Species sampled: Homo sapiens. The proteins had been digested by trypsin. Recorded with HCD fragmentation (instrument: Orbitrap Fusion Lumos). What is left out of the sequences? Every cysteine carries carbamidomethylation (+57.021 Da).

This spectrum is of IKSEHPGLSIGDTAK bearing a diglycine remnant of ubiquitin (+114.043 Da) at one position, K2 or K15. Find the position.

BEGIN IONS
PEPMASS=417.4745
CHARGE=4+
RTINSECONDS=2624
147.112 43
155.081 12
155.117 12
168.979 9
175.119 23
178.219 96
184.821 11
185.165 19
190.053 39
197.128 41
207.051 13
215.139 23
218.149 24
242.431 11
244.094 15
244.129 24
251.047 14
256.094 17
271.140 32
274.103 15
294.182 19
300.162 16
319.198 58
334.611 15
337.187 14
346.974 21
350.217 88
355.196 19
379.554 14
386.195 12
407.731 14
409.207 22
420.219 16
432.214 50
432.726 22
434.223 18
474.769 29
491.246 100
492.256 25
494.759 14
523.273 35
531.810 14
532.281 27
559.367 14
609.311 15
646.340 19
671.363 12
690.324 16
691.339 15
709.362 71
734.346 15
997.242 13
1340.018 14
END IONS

Assigned site K2: IK(+114.04)SEHPGLSIGDTAK. Ion(s) y3 at 319.198, y5 at 491.246 and b5 at 709.362: match for K2, no match for K15.

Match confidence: 0.99
What each peak is: 491.246 [y5]; 709.362 [b5]; 319.198 [y3]; 147.112 [y1]; 523.273 [b9-H2O++]; 532.281 [b9++]; 218.149 [y2]; 355.196 [internal-PGLS]; 434.223 [y4]; 256.094 [internal-GDT-H2O]; 274.103 [internal-GDT]